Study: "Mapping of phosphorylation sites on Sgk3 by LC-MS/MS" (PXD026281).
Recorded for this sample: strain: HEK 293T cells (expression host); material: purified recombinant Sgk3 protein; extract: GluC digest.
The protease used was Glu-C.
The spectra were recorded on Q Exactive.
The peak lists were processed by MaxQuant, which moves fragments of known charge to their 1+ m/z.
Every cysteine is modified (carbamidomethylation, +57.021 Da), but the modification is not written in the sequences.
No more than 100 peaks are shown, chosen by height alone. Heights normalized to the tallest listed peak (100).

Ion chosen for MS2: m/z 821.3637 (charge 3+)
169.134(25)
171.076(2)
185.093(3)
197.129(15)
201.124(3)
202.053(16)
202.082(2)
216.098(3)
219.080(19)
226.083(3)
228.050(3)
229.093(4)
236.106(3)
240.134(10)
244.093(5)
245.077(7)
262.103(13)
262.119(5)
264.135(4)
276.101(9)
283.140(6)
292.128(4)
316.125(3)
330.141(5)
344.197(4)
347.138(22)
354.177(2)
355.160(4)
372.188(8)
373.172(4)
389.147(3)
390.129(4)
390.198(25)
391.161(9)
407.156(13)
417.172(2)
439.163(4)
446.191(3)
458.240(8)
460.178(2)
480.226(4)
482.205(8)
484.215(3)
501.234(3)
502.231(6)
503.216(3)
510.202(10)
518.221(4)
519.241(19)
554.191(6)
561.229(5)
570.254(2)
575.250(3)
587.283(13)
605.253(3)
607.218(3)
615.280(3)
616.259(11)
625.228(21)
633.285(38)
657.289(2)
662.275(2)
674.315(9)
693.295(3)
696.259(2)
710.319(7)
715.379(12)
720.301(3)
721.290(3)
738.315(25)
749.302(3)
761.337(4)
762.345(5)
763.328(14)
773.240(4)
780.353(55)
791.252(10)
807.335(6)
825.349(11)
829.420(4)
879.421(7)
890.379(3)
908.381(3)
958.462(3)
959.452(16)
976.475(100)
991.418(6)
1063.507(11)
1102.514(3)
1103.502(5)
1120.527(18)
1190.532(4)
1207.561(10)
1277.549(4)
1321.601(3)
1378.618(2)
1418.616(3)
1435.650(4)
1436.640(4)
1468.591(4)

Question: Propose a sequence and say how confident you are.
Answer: AM[+15.9949]QYDLSTTGGNSGSPVFNEKNE
Est. probability: 0.99

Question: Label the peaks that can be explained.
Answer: 262.103: y2 | 390.198: y3 | 519.241: y4 | 633.285: y5 | 780.353: y6 | 879.421: y7 | 976.475: y8 | 1063.507: y9 | 1120.527: y10 | 1207.561: y11 | 1321.601: y12 | 1378.618: y13 | 1435.650: y14 | 219.080: b2 | 347.138: b3 | 510.202: b4 | 625.228: b5 | 738.315: b6 | 825.349: b7 | 244.093: y2-H2O | 245.077: y2-NH3 | 372.188: y3-H2O | 373.172: y3-NH3 | 501.234: y4-H2O | 615.280: y5-H2O | 616.259: y5-NH3 | 762.345: y6-H2O | 763.328: y6-NH3 | 958.462: y8-H2O | 959.452: y8-NH3 | 480.226: y8-NH3^2 | 1102.514: y10-H2O | 1103.502: y10-NH3 | 1190.532: y11-NH3 | 1418.616: y14-NH3 | 283.140: b3-CH4SO | 561.229: b5-CH4SO | 607.218: b5-H2O | 674.315: b6-CH4SO | 720.301: b6-H2O | 721.290: b6-NH3 | 807.335: b7-H2O | 908.381: b8-H2O | 1468.591: b15-H2O | 482.205: a4 | 710.319: a6 | 169.134: int PV-CO | 185.093: int SP | 197.129: int PV | 201.124: int LS | 202.082: int NS | 216.098: int TGG | 229.093: int GGN | 262.119: int FN | 264.135: int QY-CO | 276.101: int M[+15.9949]Q | 292.128: int QY | 316.125: int GGNS | 330.141: int TGGN | 344.197: int PVF | 391.161: int FNE | 407.156: int QYD | 439.163: int M[+15.9949]QY | 458.240: int PVFN | 554.191: int M[+15.9949]QYD | 587.283: int PVFNE | 715.379: int PVFNEK

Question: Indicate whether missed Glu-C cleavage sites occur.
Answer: 1 left uncut: after E20.

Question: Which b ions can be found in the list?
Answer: b2, b3, b4, b5, b6 and b7.

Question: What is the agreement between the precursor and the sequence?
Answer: Calculated m/z 821.3641 implies an error of -0.4 ppm.

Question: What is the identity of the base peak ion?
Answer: The peak at m/z 976.475 is y8: the last 8 residues (PVFNEKNE), charge 1+.